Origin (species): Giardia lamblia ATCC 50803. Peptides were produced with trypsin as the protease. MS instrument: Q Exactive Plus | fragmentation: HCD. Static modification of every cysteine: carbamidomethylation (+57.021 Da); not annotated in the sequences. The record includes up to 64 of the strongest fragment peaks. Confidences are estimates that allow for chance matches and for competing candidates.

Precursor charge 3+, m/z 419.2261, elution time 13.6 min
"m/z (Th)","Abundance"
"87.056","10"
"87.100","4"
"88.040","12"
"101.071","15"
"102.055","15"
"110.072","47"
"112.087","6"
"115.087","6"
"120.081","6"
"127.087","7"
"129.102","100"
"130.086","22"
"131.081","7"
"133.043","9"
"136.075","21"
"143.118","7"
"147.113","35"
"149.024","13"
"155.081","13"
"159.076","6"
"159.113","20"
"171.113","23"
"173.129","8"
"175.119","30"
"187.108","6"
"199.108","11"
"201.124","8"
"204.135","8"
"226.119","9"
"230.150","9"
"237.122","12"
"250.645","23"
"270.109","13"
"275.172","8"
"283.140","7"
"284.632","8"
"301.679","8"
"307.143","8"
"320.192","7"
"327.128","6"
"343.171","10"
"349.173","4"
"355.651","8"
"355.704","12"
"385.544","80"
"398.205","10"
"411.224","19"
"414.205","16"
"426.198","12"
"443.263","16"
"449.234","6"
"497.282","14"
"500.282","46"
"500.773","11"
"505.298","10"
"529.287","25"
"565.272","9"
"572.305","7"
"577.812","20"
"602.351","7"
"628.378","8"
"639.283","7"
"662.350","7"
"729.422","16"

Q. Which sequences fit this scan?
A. TPGDGVTKPQAGK (confidence 0.99)

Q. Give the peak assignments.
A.
  88.040 immonium D
  101.071 immonium Q
  129.102 y1-18
  130.086 y1-17
  147.113 y1
  171.113 a2
  187.108 y2-17
  199.108 b2
  204.135 y2
  250.645 y5(2+)
  270.109 internal-PGD
  275.172 y3
  327.128 internal-PGDG
  385.544 y12(3+)
  426.198 internal-PGDGV
  443.263 y9(2+)
  500.282 y5
  500.773 y10(2+)
  529.287 y11(2+)
  577.812 y12(2+)
  628.378 y6
  729.422 y7